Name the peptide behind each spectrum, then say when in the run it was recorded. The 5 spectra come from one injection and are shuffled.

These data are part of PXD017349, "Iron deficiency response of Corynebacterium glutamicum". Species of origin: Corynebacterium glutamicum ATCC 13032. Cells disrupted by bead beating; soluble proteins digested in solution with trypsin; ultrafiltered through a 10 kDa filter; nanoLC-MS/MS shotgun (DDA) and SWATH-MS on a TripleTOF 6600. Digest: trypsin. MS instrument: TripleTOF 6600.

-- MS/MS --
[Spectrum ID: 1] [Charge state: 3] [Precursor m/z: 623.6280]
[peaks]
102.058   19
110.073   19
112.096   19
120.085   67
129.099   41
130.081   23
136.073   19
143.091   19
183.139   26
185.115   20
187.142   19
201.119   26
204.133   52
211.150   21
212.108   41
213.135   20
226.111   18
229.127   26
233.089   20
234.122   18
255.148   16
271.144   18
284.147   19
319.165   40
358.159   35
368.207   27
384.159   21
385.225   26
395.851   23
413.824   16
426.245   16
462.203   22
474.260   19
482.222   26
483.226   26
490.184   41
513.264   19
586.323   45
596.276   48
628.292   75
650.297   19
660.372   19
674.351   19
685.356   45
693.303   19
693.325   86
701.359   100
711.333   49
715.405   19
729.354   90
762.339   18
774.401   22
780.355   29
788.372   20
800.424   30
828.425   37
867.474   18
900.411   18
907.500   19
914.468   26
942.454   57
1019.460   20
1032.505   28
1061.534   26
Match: DIRENTVNFSPNYDGK [very high]
Fragment matches:
204.13	y2
319.17	y3
482.22	y4
596.28	y5
693.33	y6
780.36	y7
385.23	b3
729.35	b6
828.43	b7
942.45	b8
762.34	y7-18
711.33	b6-18
701.36	a6
800.42	a7
914.47	a8
462.20	internal SPNY
136.07	Imm-Y
Elution time: 44.1 minutes

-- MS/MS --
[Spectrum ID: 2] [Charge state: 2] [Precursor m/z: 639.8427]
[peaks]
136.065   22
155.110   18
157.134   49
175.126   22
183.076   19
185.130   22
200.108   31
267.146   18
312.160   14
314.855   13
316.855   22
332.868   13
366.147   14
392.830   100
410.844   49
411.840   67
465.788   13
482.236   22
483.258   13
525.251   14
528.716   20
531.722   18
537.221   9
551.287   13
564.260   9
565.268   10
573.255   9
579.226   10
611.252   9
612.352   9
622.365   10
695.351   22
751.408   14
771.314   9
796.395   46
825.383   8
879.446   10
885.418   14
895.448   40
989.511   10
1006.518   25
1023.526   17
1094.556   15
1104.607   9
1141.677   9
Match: ALAQVTNVGSYR [very high]
Fragment matches:
482.24	y4
695.35	y6
796.40	y7
895.45	y8
1023.53	y9
1094.56	y10
185.13	b2
157.13	a2
Elution time: 40.7 minutes

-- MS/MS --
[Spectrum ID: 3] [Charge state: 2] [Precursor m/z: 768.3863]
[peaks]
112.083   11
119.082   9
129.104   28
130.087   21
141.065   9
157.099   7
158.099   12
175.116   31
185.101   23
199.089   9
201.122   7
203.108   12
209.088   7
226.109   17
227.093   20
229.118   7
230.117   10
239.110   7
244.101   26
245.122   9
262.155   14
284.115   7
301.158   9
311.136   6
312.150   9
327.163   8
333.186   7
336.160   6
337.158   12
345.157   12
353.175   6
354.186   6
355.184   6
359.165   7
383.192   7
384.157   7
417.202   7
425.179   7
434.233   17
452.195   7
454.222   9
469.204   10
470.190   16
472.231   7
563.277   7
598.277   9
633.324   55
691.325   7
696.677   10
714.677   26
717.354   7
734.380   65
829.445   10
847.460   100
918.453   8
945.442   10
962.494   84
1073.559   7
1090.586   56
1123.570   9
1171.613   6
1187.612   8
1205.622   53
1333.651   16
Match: TTQDKDLTAQTASR [very high]
Fragment matches:
175.12	y1
262.16	y2
333.19	y3
434.23	y4
633.32	y6
734.38	y7
847.46	y8
962.49	y9
1090.59	y10
1205.62	y11
1333.65	y12
245.12	y2-17
417.20	y4-17
717.35	y7-17
829.45	y8-18
1073.56	y10-17
1187.61	y11-18
201.12	internal DL-28
229.12	internal DL
Elution time: 13.3 minutes

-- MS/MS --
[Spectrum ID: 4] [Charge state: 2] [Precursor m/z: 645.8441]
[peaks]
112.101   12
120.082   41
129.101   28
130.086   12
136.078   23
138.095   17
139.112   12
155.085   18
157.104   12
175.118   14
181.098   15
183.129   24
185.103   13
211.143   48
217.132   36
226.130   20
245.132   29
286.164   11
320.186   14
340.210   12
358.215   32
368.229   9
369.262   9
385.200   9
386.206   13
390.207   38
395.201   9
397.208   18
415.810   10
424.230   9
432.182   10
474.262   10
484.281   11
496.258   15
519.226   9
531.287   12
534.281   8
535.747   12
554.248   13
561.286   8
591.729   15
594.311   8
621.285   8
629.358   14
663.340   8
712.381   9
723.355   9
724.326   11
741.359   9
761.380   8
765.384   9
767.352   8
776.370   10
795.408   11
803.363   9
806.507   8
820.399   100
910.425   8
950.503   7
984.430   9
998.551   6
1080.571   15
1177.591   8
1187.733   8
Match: LPFIPGFEGTGR [very high]
Fragment matches:
175.12	y1
390.21	y4
820.40	y8
1177.59	y11
211.14	b2
358.22	b3
803.36	y8-17
120.08	Imm-F
Elution time: 75.2 minutes

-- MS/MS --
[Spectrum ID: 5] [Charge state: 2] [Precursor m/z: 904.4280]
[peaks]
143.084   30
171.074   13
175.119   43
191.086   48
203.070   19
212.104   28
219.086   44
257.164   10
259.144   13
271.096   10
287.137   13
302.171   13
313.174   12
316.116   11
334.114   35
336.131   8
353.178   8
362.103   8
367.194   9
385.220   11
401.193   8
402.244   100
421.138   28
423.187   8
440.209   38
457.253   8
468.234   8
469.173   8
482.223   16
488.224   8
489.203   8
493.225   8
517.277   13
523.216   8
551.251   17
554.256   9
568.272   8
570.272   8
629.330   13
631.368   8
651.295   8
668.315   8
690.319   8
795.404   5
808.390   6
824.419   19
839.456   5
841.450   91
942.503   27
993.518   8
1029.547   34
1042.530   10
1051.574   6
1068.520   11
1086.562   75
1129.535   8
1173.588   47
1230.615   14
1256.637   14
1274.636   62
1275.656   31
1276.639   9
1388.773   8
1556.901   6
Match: SMDSLTSGSTPNLDQVR [very high]
Fragment matches:
175.12	y1
402.24	y3
517.28	y4
841.45	y7
942.50	y8
1029.55	y9
1086.56	y10
1173.59	y11
1274.64	y12
795.40	y15^2
421.14	b4
257.16	y2-17
385.22	y3-17
824.42	y7-17
1256.64	y12-18
191.09	a2
212.10	internal PN
302.17	internal SLT
568.27	internal PNLDQ
Elution time: 53.7 minutes